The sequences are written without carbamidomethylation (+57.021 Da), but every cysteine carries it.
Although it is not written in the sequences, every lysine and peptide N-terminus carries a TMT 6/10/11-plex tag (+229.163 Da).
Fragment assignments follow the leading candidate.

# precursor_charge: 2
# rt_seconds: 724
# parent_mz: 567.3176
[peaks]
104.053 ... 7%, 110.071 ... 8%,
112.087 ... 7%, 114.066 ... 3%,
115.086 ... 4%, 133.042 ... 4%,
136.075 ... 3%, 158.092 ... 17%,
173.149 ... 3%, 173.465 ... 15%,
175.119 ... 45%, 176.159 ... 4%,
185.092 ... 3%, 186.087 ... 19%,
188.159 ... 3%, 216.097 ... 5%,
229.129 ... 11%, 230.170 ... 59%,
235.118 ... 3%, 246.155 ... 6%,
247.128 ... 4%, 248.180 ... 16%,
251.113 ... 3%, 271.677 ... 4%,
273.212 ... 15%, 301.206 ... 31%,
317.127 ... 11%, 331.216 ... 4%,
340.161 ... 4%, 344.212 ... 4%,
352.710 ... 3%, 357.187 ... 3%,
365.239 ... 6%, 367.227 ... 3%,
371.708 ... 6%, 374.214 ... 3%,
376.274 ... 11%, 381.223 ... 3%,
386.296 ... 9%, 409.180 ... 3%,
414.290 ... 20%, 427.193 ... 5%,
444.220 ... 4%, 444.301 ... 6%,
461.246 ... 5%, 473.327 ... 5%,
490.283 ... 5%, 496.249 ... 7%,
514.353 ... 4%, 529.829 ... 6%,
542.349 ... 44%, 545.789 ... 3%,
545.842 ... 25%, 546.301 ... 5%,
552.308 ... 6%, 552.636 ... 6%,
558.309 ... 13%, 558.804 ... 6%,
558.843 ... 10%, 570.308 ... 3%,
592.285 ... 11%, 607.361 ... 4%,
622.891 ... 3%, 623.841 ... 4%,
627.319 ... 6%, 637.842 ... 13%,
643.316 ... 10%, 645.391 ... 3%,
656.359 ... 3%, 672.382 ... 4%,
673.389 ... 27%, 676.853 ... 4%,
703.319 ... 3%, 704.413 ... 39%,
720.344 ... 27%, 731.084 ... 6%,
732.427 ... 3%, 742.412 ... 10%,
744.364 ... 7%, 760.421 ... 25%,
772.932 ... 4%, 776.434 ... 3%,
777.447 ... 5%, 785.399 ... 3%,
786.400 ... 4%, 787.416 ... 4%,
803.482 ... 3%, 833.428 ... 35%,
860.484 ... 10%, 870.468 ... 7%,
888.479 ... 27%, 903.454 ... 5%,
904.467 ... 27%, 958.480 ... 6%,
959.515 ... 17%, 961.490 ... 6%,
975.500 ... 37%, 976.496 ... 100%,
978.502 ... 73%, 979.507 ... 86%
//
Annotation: 104.053 = immonium M | 112.087 = immonium R-17 | 158.092 = y1-17 | 175.119 = y1 | 229.129 = y2-17 | 230.170 = cleaved tag | 246.155 = y2 | 273.212 = a1 | 301.206 = b1 | 357.187 = y3-17 | 374.214 = y3 | 386.296 = a2 | 414.290 = b2 | 444.220 = y4-17 | 461.246 = y4 | 514.353 = a3 | 542.349 = b3 | 558.309 = p-18^2 | 558.804 = p-17^2 | 592.285 = y5 | 645.391 = a4 | 656.359 = b4-17 | 673.389 = b4 | 703.319 = y6-17 | 720.344 = y6 | 732.427 = a5 | 742.412 = b5-18 | 760.421 = b5 | 833.428 = y7 | 860.484 = a6 | 870.468 = b6-18 | 888.479 = b6 | 959.515 = b7
Suggested sequence: AIQMSQAR
Probability correct: 99%
Modifications: only the fixed ones
Precursor mass error: -1.7 ppm
Intensity explained: 42%
Cleavages seen: 7 of 7
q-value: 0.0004
Protein: Pro-apoptotic serine protease NMA111 (CTHT_0039280, G0S3Y1)
Residues whose order the peaks leave open: none

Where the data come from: Species sampled: Thermochaetoides thermophila. The sample: strain: CGMCC 3.17990; material: mycelium; medium: CCM medium; time: 3 days growth; temperature: 30, 50 and 55 °C mixed in one TMT set; fraction: 2. The proteins underwent trypsin digestion. Peptides were fragmented with HCD and the spectra were recorded on Q Exactive Plus.